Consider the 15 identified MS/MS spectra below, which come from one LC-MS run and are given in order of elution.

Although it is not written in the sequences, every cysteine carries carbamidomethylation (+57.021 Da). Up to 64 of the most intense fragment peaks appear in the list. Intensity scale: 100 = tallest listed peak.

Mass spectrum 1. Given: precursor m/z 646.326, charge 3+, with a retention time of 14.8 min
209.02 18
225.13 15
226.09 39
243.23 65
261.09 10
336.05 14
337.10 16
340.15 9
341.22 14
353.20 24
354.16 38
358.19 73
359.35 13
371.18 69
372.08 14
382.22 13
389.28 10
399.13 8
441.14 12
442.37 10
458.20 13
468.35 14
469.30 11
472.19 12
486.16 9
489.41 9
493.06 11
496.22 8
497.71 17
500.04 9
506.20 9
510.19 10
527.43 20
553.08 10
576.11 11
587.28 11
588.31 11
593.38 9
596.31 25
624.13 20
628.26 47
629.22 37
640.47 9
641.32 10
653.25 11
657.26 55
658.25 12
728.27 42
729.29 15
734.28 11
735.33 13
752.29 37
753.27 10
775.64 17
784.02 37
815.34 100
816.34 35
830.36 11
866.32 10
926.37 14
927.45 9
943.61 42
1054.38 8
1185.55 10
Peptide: NKQPQGVNQQSAGNQPNK (0.99)
Mods: none
Monoisotopic mass: 1935.9511 Da
Backbone bonds with an ion: 13 of 17
Ion assignments: b2-H2O = 225.13, b2 = 243.23, y2 = 261.09, y3-H2O = 340.15, y3-NH3 = 341.22, b3-H2O = 353.20, b3-NH3 = 354.16, y3 = 358.19, y3 M+1 = 359.35, b3 = 371.18, b3 M+1 = 372.08, b4 or y4-H2O = 468.35, y9^2 = 472.19, y4 = 486.16, b9^2 = 497.71, y11^2 = 593.38, b5 = 596.31, b12^2 = 641.32, b6 = 653.25, y6 = 657.26, y6 M+1 = 658.25, y7 = 728.27, y7 M+1 = 729.29, b7-H2O = 734.28, y14^2 or b7-NH3 = 735.33, b7 = 752.29, b7 M+1 = 753.27, y15^2 = 784.02, y8 = 815.34, y8 M+1 = 816.34, b8 = 866.32, y9 = 943.61, y11 = 1185.55

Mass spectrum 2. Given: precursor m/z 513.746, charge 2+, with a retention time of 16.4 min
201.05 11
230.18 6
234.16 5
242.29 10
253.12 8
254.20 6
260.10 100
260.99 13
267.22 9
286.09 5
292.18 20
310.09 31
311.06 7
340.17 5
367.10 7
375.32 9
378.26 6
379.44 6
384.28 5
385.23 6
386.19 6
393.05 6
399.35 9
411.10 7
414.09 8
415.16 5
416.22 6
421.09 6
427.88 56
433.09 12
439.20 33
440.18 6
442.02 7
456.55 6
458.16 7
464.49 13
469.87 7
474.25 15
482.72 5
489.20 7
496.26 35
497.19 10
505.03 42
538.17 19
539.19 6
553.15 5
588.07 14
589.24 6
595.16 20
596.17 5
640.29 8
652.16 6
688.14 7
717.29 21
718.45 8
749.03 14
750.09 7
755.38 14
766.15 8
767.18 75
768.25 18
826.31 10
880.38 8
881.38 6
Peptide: GDHEVNDIK (0.99)
Mods: none
Monoisotopic mass: 1025.4778 Da
Backbone bonds with an ion: 7 of 8
Ion assignments: y2 = 260.10, b3-H2O = 292.18, b3 = 310.09, a4 = 411.10, b4-H2O = 421.09, y7^2 = 427.88, b4 = 439.20, b4 M+1 = 440.18, y4 = 489.20, precursor-H2O^2 = 505.03, b5 = 538.17, b5 M+1 = 539.19, b6 = 652.16, y6 = 717.29, y6 M+1 = 718.45, b7 = 767.18, b7 M+1 = 768.25, b8 = 880.38, b8 M+1 = 881.38

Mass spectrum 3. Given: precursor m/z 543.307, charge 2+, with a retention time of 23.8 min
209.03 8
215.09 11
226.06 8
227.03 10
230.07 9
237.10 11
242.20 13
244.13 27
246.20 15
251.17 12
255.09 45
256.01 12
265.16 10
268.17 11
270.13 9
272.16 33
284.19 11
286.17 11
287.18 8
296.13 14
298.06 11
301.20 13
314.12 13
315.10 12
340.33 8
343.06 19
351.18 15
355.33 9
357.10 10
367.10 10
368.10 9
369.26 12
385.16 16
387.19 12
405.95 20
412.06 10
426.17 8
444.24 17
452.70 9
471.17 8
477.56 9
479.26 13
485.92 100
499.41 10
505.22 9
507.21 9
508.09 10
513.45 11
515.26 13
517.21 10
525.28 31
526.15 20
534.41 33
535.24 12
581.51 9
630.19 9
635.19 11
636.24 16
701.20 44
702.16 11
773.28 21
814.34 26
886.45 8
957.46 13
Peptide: DRIPVVSSGR (0.99)
Mods: none
Monoisotopic mass: 1084.5989 Da
Backbone bonds with an ion: 5 of 9
Ion assignments: a2 or y5-H2O^2 = 244.13, b2-NH3 = 255.09, b2 = 272.16, y7^2 = 351.18, a3 = 357.10, b3-H2O = 367.10, b3 = 385.16, y4 = 405.95, y9^2 = 485.92, y5 = 505.22, precursor-H2O^2 = 534.41, y7 = 701.20, y7 M+1 = 702.16, y8 = 814.34

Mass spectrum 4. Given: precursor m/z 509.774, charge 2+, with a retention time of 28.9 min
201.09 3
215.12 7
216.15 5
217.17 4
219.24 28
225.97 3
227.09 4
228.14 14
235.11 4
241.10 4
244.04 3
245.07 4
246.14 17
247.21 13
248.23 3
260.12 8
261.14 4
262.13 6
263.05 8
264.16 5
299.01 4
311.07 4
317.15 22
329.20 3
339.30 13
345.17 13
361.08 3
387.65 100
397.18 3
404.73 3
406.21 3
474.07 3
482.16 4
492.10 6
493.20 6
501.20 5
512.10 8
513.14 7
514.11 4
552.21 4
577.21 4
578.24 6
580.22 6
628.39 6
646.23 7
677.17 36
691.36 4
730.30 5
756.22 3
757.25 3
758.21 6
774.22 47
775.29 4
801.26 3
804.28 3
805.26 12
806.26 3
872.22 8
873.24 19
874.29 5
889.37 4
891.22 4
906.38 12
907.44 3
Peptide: ITNLSDDIK (0.90)
Mods: none
Monoisotopic mass: 1017.5342 Da
Backbone bonds with an ion: 4 of 8
Ion assignments: b2 = 215.12, y2 = 260.12, b3-H2O = 311.07, b3 = 329.20, y5 = 577.21, y7 = 804.28

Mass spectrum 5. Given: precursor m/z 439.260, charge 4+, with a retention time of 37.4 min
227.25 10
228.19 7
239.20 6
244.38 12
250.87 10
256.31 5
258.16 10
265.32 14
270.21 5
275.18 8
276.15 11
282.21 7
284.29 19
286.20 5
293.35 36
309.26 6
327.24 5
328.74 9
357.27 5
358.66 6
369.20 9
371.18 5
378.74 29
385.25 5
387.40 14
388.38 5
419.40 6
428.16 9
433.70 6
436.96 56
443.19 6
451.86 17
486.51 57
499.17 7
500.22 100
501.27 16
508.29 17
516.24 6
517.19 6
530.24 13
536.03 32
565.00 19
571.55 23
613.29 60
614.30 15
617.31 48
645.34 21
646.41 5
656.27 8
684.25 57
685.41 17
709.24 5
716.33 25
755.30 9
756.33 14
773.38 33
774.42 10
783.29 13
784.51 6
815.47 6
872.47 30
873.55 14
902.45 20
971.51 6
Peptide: VREDIAVVVQEQLKK (0.99)
Mods: none
Monoisotopic mass: 1753.0098 Da
Backbone bonds with an ion: 10 of 14
Ion assignments: b2-NH3 = 239.20, b4^2 = 250.87, y2-NH3 = 258.16, y2 = 275.18, a3 = 357.27, y3-NH3 = 371.18, b3 = 385.25, y6^2 = 387.40, y7^2 = 436.96, y8^2 = 486.51, b4 = 500.22, b4 M+1 = 501.27, y4 = 516.24, y9^2 = 536.03, y10^2 = 571.55, b5 = 613.29, b5 M+1 = 614.30, y5 = 645.34, y5 M+1 = 646.41, b6 or b12^2 = 684.25, y6 = 773.38, y6 M+1 = 774.42, b7 = 783.29, y7 = 872.47, y7 M+1 = 873.55, y8 = 971.51

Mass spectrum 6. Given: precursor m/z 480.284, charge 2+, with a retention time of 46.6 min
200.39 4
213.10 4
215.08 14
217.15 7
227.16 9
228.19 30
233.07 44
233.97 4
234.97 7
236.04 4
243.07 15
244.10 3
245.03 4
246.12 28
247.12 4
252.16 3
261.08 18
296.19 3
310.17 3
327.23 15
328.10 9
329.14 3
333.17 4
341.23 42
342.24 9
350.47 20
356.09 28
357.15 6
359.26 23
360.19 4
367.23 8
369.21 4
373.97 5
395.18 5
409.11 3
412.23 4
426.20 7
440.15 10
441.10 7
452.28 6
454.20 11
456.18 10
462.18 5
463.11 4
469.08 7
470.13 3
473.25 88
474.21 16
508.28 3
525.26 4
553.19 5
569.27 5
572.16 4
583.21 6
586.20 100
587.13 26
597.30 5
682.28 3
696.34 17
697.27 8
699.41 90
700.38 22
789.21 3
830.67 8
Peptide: EMLLNLVK (0.99)
Mods: none
Monoisotopic mass: 958.5521 Da
Backbone bonds with an ion: 5 of 7
Ion assignments: y2-H2O = 228.19, a2 = 233.07, b2-H2O = 243.07, y2 = 246.12, b2 = 261.08, y3-H2O = 341.23, y6^2 = 350.47, b3-H2O = 356.09, b3-H2O M+1 = 357.15, y3 = 359.26, y3 M+1 = 360.19, y4-NH3 = 456.18, y4 = 473.25, y4 M+1 = 474.21, y5-NH3 = 569.27, b5-H2O = 583.21, y5 = 586.20, y5 M+1 = 587.13, b6-H2O = 696.34, y6 = 699.41, y6 M+1 = 700.38

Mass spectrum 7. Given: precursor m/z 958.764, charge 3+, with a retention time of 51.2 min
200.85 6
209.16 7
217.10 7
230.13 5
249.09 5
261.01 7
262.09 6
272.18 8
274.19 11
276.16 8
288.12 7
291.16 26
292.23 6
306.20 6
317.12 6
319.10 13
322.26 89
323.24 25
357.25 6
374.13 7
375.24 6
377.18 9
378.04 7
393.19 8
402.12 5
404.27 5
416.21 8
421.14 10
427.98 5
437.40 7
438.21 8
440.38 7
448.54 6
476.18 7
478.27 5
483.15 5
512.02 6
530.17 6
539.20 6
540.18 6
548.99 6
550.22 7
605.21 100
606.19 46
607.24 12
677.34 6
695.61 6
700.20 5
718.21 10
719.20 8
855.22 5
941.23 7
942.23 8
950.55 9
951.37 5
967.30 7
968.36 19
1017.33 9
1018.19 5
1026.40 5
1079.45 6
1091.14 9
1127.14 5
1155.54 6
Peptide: GGGFFTGAFVGMQCQDTSGNHIPADFR (0.90)
Mods: only the fixed ones
Monoisotopic mass: 2873.2650 Da
Backbone bonds with an ion: 6 of 26
Ion assignments: a4 = 291.16, b4 = 319.10, y2 = 322.26, y5 = 605.21, y5 M+1 = 606.19, b8-H2O = 677.34, y6 = 718.21, y18^2 = 1017.33, y9 = 1026.40

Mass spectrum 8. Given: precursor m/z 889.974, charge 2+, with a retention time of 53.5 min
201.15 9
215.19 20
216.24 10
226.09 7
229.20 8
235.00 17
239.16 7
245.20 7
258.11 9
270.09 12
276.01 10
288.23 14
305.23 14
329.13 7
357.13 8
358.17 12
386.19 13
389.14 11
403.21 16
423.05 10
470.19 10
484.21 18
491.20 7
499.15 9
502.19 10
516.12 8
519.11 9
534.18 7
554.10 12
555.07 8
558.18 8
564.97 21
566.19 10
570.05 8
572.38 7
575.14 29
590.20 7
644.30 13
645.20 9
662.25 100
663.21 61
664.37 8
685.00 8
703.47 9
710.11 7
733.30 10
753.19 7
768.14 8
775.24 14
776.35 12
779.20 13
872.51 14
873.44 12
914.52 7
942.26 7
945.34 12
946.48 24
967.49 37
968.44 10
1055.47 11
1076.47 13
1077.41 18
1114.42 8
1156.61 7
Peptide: SVTSQSIMGLLPPYSAK (0.99)
Mods: none
Monoisotopic mass: 1777.9284 Da
Backbone bonds with an ion: 8 of 16
Ion assignments: b3-H2O = 270.09, b3 = 288.23, y3 = 305.23, b4-H2O = 357.13, y5 = 564.97, b6 = 590.20, y6-H2O = 644.30, y6 = 662.25, y7 = 775.24, y9 = 945.34, y10 = 1076.47

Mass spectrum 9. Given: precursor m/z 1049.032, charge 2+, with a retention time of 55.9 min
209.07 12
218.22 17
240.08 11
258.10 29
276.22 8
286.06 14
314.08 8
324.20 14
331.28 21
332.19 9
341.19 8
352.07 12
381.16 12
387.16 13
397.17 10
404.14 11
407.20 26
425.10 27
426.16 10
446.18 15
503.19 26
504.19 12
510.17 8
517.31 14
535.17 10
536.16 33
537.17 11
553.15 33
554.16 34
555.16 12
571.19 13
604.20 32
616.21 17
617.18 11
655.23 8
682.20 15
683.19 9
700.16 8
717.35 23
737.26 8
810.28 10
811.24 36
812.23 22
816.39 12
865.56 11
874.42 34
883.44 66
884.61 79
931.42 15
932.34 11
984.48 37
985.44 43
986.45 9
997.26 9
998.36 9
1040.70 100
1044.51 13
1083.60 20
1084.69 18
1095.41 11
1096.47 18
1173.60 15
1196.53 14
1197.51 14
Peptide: QPDTEQEWVTPGLLGDLAK (0.99)
Mods: none
Monoisotopic mass: 2096.0426 Da
Backbone bonds with an ion: 11 of 18
Ion assignments: b2-NH3 = 209.07, y2 = 218.22, y3-NH3 = 314.08, y3 = 331.28, b3 = 341.19, b4-NH3 = 425.10, b4-NH3 M+1 = 426.16, y4 = 446.18, y5 = 503.19, y5 M+1 = 504.19, b5-H2O = 553.15, b5-NH3 = 554.16, b5-NH3 M+1 = 555.16, b5 = 571.19, y6 = 616.21, b6-NH3 = 682.20, b6-NH3 M+1 = 683.19, b7-H2O = 810.28, b7-NH3 = 811.24, b7-NH3 M+1 = 812.23, y9 = 883.44, y10 = 984.48, y18^2 = 985.44, b8-NH3 = 997.26, y11 = 1083.60, y11 M+1 = 1084.69, b9-H2O = 1095.41, b9-NH3 = 1096.47, b10-H2O = 1196.53, b10-NH3 = 1197.51

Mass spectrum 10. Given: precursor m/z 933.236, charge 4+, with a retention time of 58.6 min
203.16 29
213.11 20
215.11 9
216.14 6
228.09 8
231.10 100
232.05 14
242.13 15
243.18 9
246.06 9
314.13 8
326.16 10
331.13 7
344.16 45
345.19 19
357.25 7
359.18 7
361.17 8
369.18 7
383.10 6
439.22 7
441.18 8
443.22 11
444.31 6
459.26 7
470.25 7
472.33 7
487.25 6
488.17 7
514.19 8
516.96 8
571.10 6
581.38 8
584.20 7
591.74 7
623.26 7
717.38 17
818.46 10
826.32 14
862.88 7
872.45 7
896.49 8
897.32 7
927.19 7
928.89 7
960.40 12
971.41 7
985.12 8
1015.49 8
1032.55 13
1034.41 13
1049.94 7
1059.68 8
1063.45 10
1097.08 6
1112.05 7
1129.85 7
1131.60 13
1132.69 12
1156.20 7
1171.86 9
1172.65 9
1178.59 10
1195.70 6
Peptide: TEIVTSGLETIEDEDLIERENIVVTLTHNGYVK (0.90)
Mods: none
Monoisotopic mass: 3728.8996 Da
Backbone bonds with an ion: 9 of 32
Ion assignments: a2 = 203.16, b2-H2O = 213.11, y2-H2O = 228.09, b2 = 231.10, y2 = 246.06, b3-H2O = 326.16, b3 = 344.16, y6^2 = 359.18, b4 = 443.22, y9^2 = 516.96, y6 = 717.38, y7 = 818.46, y9-NH3 = 1015.49, y9 = 1032.55, y10 = 1131.60, y20^2 = 1171.86

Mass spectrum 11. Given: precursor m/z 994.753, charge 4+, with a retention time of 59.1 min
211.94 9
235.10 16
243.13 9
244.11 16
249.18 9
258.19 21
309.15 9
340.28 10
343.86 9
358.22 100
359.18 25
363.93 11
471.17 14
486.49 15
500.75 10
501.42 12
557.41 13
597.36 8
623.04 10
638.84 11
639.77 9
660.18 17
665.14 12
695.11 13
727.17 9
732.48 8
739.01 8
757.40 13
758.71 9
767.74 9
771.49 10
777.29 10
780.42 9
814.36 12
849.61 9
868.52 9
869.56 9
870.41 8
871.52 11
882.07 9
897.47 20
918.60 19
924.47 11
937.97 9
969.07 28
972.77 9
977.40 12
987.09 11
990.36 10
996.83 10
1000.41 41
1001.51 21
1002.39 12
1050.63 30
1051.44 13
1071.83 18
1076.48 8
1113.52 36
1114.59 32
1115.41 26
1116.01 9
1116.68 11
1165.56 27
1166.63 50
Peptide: VGLKTEEGWIYAEGLTEYTVDEENRLLMAGHLPGGK (0.90)
Mods: none
Monoisotopic mass: 3974.9724 Da
Backbone bonds with an ion: 13 of 35
Ion assignments: y3-H2O = 243.13, y3-NH3 = 244.11, y4 = 358.22, y4 M+1 = 359.18, y5 = 471.17, b9^2 = 500.75, b10^2 = 557.41, b11^2 = 638.84, y7 = 665.14, b13^2 = 739.01, b7 = 757.40, b8 = 814.36, y17^2 = 918.60, y18^2 = 969.07, precursor-H2O^4 = 990.36, b9 = 1000.41, b9 M+1 = 1001.51, y19^2 = 1050.63, b10 = 1113.52, b10 M+1 = 1114.59, y21^2 = 1165.56

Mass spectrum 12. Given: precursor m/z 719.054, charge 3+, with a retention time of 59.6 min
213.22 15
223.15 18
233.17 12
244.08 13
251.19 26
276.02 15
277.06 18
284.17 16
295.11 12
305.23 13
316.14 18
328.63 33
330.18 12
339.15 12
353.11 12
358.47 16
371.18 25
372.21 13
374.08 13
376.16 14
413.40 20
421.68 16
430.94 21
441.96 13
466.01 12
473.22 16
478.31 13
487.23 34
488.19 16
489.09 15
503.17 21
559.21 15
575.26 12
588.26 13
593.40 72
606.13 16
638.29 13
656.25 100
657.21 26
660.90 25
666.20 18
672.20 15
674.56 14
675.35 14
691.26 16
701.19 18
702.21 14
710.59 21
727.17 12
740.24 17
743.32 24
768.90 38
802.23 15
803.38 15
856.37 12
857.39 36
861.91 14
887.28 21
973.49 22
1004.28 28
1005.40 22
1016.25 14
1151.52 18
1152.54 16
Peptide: [Gln->pyro-Glu]-QTFEQQGIGTLLTVPGAAGGVK (0.90)
Mods: cyclisation to pyroglutamate on the N-terminus
Monoisotopic mass: 2154.1321 Da
Backbone bonds with an ion: 7 of 21
Ion assignments: b2 = 213.22, y8^2 = 328.63, y7 = 559.21, b11^2 = 593.40, y8-H2O = 638.29, y8 = 656.25, y8 M+1 = 657.21, b13^2 = 701.19, b7 = 802.23, y10 = 856.37

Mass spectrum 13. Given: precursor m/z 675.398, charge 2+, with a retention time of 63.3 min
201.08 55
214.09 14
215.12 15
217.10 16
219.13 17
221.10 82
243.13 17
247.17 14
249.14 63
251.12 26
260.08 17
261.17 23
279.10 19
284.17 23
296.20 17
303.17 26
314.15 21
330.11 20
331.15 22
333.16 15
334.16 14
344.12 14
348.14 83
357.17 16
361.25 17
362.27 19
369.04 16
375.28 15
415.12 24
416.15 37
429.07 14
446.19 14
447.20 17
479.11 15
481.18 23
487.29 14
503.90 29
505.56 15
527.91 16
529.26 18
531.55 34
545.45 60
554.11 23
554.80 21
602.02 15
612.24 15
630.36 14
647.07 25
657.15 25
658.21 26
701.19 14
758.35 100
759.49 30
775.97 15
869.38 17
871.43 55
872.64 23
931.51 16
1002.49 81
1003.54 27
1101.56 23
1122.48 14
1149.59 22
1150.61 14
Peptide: SLFMIGGLGLTLK (0.99)
Mods: none
Monoisotopic mass: 1348.7788 Da
Backbone bonds with an ion: 6 of 12
Ion assignments: b2 = 201.08, y2-NH3 = 243.13, y2 = 260.08, b3-H2O = 330.11, y3-NH3 = 344.12, b3 = 348.14, y3 = 361.25, b4 = 479.11, y8 = 758.35, y8 M+1 = 759.49, y9 = 871.43, y10 = 1002.49, y10 M+1 = 1003.54, y11 = 1149.59, y11 M+1 = 1150.61

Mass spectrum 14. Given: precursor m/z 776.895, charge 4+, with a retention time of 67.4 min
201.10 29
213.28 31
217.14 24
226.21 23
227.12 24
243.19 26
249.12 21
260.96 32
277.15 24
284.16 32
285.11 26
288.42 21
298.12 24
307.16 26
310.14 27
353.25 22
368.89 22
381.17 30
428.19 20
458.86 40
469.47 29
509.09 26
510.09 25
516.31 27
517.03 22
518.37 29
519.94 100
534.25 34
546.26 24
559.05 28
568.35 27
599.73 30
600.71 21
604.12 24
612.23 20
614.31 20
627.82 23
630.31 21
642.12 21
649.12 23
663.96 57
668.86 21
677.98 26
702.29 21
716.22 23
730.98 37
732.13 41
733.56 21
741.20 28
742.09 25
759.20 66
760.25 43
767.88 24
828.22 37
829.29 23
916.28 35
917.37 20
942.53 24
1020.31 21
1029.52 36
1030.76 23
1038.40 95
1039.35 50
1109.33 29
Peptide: KVDASMVNALMENGIIPVIAPLSMTSDCK (0.90)
Mods: only the fixed ones
Monoisotopic mass: 3103.5426 Da
Backbone bonds with an ion: 10 of 28
Ion assignments: y2 = 307.16, b9^2 = 458.86, y4 = 509.09, y9^2 = 519.94, b6-H2O = 614.31, b13^2 = 702.29, b14^2 = 730.98, y6 = 741.20, y7 = 828.22, y7 M+1 = 829.29, b9 = 916.28, b9 M+1 = 917.37, y9-H2O = 1020.31, b10 = 1029.52, y9 = 1038.40, y9 M+1 = 1039.35, y10 = 1109.33

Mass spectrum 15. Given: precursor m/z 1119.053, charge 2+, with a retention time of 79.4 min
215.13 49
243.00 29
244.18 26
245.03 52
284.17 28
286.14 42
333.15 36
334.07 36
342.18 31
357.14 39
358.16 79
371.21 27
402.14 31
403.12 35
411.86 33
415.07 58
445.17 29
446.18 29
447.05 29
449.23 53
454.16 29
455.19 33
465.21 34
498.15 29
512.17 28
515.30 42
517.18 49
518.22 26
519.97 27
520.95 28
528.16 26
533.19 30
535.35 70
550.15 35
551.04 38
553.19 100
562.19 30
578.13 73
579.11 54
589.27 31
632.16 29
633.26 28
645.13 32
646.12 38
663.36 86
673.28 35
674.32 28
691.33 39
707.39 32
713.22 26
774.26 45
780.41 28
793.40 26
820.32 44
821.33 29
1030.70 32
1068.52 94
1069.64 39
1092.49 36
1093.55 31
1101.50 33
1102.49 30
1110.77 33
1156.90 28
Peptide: YGLDEIPEDIAELFDAIGEK (0.90)
Mods: none
Monoisotopic mass: 2236.0787 Da
Backbone bonds with an ion: 8 of 19
Ion assignments: y3 = 333.15, b3 = 334.07, b4 = 449.23, y5 = 517.18, b5 = 578.13, y6 = 632.16, b6-H2O = 673.28, b6 = 691.33, y10 = 1092.49, y10 M+1 = 1093.55

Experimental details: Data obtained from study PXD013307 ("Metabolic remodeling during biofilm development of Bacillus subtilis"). The sample derives from Bacillus subtilis subsp. subtilis NCIB 3610 = ATCC 6051 = DSM 10. Conditions of this sample: strain: NCIB 3610; material: pellicle biofilm cells; time: 32 h. Protease: trypsin. Fragmentation = HCD. Fragment tolerance: 0.5 m/z.